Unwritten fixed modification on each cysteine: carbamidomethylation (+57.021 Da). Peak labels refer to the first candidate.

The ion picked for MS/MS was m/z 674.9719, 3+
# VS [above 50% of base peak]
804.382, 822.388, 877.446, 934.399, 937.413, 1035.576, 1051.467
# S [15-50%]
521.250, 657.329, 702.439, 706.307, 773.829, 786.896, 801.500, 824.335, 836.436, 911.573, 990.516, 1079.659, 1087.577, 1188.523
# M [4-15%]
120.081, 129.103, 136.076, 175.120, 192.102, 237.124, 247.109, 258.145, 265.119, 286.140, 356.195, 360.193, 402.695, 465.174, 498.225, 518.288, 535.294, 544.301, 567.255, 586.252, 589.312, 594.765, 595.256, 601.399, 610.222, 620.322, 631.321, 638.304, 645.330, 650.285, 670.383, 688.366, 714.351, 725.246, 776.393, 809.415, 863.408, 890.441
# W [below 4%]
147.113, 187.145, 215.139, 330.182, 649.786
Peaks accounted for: y8+ at 1051.467, y6-H2O+ at 804.382, y7+ at 937.413, y6+ at 822.388, y9+ at 1188.523, y4+ at 521.250, y12++ at 773.829, imm Y at 136.076, y5+ at 620.322, a2+ at 237.124, y10-NH3++ at 650.285, y9++ at 594.765, y1+ at 175.120, b2-H2O+ at 247.109, b2+ at 265.119, y6-H2O++ at 402.695, b3-H2O+ at 360.193, y9-NH3++ at 586.252, int. TI-CO at 187.145, int. TI at 215.139, y10-H2O++ at 649.786
ID: YTIVDDQHNDW[Oxidation]VSCVR, 0.90
PTMs: oxidation on W11
Formula: C86H127N25O30S
From protein: Guanine nucleotide-binding protein (BN1205_037410, A0A0F7VB49)
Residues: 145-160
Protein's organism: Toxoplasma gondii
Neutral mass: 2021.894 Da
Residues whose order the peaks leave open: Y1-T2, I3-V4, D5-Q7, S13-V15

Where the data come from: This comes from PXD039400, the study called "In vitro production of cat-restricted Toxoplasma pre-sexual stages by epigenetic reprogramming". The study covers Homo sapiens and Toxoplasma gondii RH. Experimental condition: strain: RH AP2XII-1 mAID / AP2XI-2 mAID; material: infected human foreskin fibroblast cells; genotype: AP2XII-1 and AP2XI-2 conditional double knockdown (auxin-inducible degron); treatment: indole-3-acetic acid (AP2 depletion); time: 48 h; medium: DMEM with 10% fetal bovine serum. The enzyme used for digestion was trypsin. Measured on Q Exactive HF.